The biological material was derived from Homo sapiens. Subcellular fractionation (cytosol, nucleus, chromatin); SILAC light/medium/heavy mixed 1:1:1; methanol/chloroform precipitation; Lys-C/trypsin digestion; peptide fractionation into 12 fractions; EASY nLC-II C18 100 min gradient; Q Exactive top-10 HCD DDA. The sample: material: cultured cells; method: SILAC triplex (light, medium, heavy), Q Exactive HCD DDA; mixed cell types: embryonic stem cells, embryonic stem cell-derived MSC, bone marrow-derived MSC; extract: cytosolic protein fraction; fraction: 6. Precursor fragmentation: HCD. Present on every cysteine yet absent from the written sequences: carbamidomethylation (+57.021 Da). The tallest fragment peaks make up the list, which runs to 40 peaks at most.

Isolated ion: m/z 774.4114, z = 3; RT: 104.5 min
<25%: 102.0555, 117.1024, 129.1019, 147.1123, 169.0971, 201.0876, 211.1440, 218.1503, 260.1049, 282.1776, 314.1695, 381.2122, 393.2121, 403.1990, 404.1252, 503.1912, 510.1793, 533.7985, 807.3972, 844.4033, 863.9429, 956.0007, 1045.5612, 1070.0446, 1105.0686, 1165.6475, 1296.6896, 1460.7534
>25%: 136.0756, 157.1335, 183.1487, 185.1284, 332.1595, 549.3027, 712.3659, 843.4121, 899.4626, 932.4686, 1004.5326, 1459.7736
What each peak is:
ion	m/z
y1	147.1123
y2	218.1503
y3	381.2122
y5	549.3027
y6	712.3659
y7	843.4121
y14^2	807.3972
y15^2	863.9429
y16^2	899.4626
y17^2	956.0007
y18^2	1004.5326
b2	185.1284
b3	314.1695
y1-H2O	129.1019
b4-H2O	393.2121
a2	157.1335
PA internal	169.0971
PI-CO internal	183.1487
AE internal	201.0876
PI internal	211.1440
YPA internal	332.1595
PAYA internal	403.1990
imm. E	102.0555
imm. Y	136.0756
Call: LAEPIAIRPTSETVMYPAYAK, probability 99%
Modified residues: none | Elemental formula: C106H169N25O31S | Calculated mass: 2320.2137 Da | Precursor mass error: -0.6 ppm | Matched intensity: 74% | Cleavages seen: 12 of 20 | Source protein: Bifunctional glutamate/proline--tRNA ligase (EPRS1, P07814) | Precursor neutral mass: 2320.212 Da